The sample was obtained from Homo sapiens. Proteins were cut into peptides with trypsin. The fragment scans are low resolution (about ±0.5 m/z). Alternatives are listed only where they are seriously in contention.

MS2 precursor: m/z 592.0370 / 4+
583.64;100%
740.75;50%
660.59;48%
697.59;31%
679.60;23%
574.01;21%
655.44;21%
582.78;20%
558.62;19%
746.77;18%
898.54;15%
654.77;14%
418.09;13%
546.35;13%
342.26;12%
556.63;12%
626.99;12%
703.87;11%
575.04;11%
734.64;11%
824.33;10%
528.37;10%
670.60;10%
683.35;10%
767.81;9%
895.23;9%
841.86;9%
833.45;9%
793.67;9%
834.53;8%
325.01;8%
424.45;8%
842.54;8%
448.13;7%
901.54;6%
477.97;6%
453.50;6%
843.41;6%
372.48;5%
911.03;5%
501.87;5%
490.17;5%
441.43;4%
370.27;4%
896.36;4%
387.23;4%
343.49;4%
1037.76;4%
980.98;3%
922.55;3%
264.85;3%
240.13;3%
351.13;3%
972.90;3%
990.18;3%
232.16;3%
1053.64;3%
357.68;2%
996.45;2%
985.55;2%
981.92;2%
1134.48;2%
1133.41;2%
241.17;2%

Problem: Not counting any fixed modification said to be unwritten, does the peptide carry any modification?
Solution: No, nothing to report.

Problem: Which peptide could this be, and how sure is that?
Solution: KEEPSPLNLSHHTPDHQGEGR
Conf.: 0.99

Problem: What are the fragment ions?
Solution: 232.16 (y2), 240.13 (b2-H2O), 342.26 (y6^2+), 370.27 (b3-NH3), 387.23 (b3), 418.09 (y4), 528.37 (y5-H2O), 546.35 (y5), 626.99 (y11-H2O^2+), 660.59 (y18^3+), 679.60 (y12^2+), 683.35 (y6), 697.59 (y19-H2O^3+), 740.75 (y20-H2O^3+ or y20-NH3^3+), 841.86 (b15^2+), 895.23 (y8 or b8), 990.18 (y18^2+), 996.45 (y9), 1133.41 (y10)

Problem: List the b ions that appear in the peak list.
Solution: b3 and b15.